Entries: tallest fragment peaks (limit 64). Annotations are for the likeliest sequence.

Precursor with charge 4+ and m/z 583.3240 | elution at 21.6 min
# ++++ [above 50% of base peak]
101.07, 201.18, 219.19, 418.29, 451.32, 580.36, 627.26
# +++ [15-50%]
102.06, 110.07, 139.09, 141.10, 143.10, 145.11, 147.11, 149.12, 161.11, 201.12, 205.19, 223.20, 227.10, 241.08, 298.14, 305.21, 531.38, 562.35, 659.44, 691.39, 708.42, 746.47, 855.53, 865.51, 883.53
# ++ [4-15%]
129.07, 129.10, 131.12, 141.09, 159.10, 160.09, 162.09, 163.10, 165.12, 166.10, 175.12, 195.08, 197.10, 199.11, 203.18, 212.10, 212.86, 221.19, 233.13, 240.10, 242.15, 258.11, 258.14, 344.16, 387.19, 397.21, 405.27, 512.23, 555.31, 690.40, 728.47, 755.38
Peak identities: 101.07 is immonium Q, 102.06 is immonium E, 110.07 is immonium H, 298.14 is PEA internal, 305.21 is whole tag, 397.21 is PEAV internal, 418.29 is b1, 451.32 is y1, 512.23 is PEAVD internal, 531.38 is b2, 555.31 is b7^2+, 562.35 is y2-H2O, 580.36 is y2, 627.26 is PEAVDD internal, 659.44 is b3, 690.40 is y3-H2O, 691.39 is y3-NH3, 708.42 is y3, 746.47 is b4, 755.38 is b11^2+, 855.53 is a5, 865.51 is b5-H2O, 883.53 is b5
Peptide candidates:
- (itraq8)-LIQSHPEAVDDIQEK(itraq8) (very strong)
Explained intensity: 53%
Backbone bonds with an ion: 10 of 14
From protein: Spectrin alpha chain, non-erythrocytic 1 (A0A3Q1EVZ1)
Protein positions: 1181-1195
Stretches of unproven order: P6-E7, A8-D11

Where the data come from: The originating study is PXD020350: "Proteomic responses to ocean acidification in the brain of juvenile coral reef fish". Organism(s): Acanthochromis polyacanthus. Protein digestion was performed with trypsin. Instrument used: Q Exactive HF.